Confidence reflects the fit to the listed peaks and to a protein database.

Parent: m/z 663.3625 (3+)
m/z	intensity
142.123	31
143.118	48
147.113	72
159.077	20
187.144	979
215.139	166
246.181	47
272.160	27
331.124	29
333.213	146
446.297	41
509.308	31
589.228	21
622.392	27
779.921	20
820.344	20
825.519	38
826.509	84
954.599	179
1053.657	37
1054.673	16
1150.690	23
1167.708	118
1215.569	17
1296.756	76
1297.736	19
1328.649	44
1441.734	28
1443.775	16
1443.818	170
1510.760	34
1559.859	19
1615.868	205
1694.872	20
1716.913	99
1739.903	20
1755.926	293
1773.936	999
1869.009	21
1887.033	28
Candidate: TLGTGDFENVKD[Dehydrated]GLLISVK
Probability: 85%
PTMs: dehydration on D12 | Molecular formula: C89H146N22O29 | Intensity explained: 90% | Bonds covered: 15 of 18 | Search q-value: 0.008 | Species: Flavobacterium johnsoniae | Residues the ladder does not order: D12-L15
Ion assignments: 147.113 y1; 246.181 y2; 333.213 y3; 446.297 y4; 826.509 y8; 954.599 y9; 1053.657 y10; 1167.708 y11; 1296.756 y12; 1443.818 y13; 779.921 y14 2+; 1615.868 y15; 1716.913 y16; 1773.936 y17; 1887.033 y18; 215.139 b2; 272.160 b3; 1150.690 y11-NH3; 1755.926 y17-H2O; 1869.009 y18-H2O; 187.144 a2; 159.077 internal GT; 331.124 internal GTGD

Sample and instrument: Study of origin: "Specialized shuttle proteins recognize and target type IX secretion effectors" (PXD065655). Sample: Flavobacterium johnsoniae. Recorded for this sample: strain: CJ1827 (streptomycin-resistant derivative of ATCC 17061); material: cell lysate; medium: Casitone Yeast Extract (CYE); extract: anti-GFP co-immunoprecipitation after DSSO cross-linking. Proteins were subjected to digestion with trypsin. The measurements were made on Q Exactive Plus. The peak lists were processed by MaxQuant, which moves fragments of known charge to their 1+ m/z.